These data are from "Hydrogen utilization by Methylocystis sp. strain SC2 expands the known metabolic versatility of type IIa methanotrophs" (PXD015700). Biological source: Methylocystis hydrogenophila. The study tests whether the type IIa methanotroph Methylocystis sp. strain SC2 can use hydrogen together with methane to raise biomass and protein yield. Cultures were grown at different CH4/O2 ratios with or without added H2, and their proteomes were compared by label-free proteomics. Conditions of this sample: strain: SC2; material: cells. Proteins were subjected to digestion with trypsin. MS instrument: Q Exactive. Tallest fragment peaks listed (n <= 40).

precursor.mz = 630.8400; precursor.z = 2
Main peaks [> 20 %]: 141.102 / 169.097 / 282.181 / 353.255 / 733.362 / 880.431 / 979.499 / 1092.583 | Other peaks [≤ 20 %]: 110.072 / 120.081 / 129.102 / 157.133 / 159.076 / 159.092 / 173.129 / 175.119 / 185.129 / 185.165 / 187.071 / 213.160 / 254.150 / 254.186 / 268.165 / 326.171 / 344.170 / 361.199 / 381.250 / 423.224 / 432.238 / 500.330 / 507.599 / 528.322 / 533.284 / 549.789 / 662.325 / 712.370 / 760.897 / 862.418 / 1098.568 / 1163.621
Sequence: PALVFAETAWR (99%)
Mods: none
Chemical formula: C60H89N15O15
Precursor mass error: -0.6 ppm
Matched intensity: 91%
Cleavages seen: 10 of 10
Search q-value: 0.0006
From protein: Methylmalonyl-CoA mutase (F7D13_14125, A0ABX6EMB9)
Protein positions: 293-303
Measured neutral mass: 1259.665 Da
Residues the ladder does not order: none
Assignments: 175.119 is y1 | 361.199 is y2 | 432.238 is y3 | 533.284 is y4 | 662.325 is y5 | 733.362 is y6 | 880.431 is y7 | 979.499 is y8 | 1092.583 is y9 | 1163.621 is y10 | 169.097 is b2 | 282.181 is b3 | 381.250 is b4 | 528.322 is b5 | 344.170 is y2-17 | 862.418 is y7-18 | 141.102 is a2 | 254.186 is a3 | 353.255 is a4 | 157.133 is internal-AL-28 | 185.129 is internal-AL | 185.165 is internal-LV-28 | 213.160 is internal-LV | 120.081 is Imm-F | 159.092 is Imm-W